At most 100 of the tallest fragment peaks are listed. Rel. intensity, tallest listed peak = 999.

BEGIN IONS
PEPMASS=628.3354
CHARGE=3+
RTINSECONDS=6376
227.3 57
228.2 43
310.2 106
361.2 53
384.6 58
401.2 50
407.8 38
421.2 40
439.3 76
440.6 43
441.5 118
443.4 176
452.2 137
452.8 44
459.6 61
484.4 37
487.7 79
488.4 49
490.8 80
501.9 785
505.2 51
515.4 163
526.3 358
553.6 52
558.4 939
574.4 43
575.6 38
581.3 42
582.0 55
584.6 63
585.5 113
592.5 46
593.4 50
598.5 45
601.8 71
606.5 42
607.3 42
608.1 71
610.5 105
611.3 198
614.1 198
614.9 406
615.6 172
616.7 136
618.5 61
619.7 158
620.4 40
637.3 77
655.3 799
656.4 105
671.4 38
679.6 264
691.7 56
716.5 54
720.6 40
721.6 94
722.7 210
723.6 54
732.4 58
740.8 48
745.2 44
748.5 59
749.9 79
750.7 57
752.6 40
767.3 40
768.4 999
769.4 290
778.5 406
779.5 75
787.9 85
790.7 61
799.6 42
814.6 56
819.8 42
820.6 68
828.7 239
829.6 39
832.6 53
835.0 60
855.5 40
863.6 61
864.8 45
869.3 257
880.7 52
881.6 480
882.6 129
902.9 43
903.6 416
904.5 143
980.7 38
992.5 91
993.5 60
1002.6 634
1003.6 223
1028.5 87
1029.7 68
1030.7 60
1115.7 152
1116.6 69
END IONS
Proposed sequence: (cam)-AVVRDFSAVLLESEYK 60%
Precursor neutral mass: 1881.984 Da
Peaks accounted for: {"310.2": "y2 +YK", "439.3": "y3 +E", "526.3": "y4 +S", "655.3": "y5 +E", "768.4": "y6 +L", "881.6": "y7 +L", "441.5": "y7²⁺", "490.8": "y8²⁺ +V", "828.7": "y14²⁺", "598.5": "b5", "832.6": "b7 +FS", "903.6": "b8 +A", "452.2": "b8²⁺", "1002.6": "b9 +V", "501.9": "b9²⁺", "1115.7": "b10 +L", "558.4": "b10²⁺", "614.9": "b11²⁺ +L", "679.6": "b12²⁺ +E", "421.2": "y3-H2O", "637.3": "y5-H2O", "863.6": "y7-H2O", "443.4": "b8-H2O²⁺", "778.5": "b14-H2O²⁺ or y13²⁺", "869.3": "b15²⁺ or y15-H2O²⁺", "656.4": "y5+i", "769.4": "y6+i", "882.6": "y7+i", "904.5": "b8+i", "1003.6": "b9+i", "1116.6": "b10+i"}

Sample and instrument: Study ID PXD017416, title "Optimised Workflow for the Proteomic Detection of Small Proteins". Sample from Bacillus subtilis subsp. subtilis str. 168. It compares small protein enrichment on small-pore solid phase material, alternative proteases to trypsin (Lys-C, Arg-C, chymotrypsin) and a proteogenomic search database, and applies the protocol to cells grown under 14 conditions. Experimental condition: strain: 168 trp+; material: cells; extract: Lys-C digest; method: LTQ Orbitrap Elite, CID. The proteins underwent trypsin digestion. Fragmentation = CID. Fragment m/z values are accurate only to about 0.5.